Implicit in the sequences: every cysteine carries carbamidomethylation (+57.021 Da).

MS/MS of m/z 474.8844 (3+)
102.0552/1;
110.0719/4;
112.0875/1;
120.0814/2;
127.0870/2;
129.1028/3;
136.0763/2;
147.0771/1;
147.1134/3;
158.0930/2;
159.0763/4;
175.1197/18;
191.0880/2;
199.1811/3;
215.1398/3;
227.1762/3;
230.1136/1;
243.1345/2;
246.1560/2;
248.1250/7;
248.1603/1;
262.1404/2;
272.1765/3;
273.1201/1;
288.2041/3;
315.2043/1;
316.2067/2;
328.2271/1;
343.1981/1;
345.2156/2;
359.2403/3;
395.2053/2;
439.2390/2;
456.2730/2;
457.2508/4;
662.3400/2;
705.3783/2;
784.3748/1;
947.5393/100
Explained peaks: y1+ (175.1197), imm H (110.0719), imm Y (136.0763), y1-NH3+ (158.0930), imm F (120.0814), y3+ (395.2053), b6+ (784.3748), imm R-NH3 (112.0875), imm E (102.0552)
Interpretation: HRVEFDEDGYR
Confidence: 0.90
Mods: none
Molecular formula: C61H87N19O21
Precursor error: -0.7 ppm
Share of listed intensity explained: 17%
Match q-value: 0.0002
Protein match: N,N'-diacetyllegionaminic acid synthase (legI, A0ABY3Z0E1)
Position in protein: 87-97
Species: Streptomyces rimosus
Measured neutral mass: 1421.631 Da

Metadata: Sampled organism(s): Streptomyces rimosus subsp. rimosus. The sample: material: cells. Proteins were proteolysed with trypsin. Mass spectrometer: Q Exactive HF. The peak lists were processed by MaxQuant, which moves fragments of known charge to their 1+ m/z.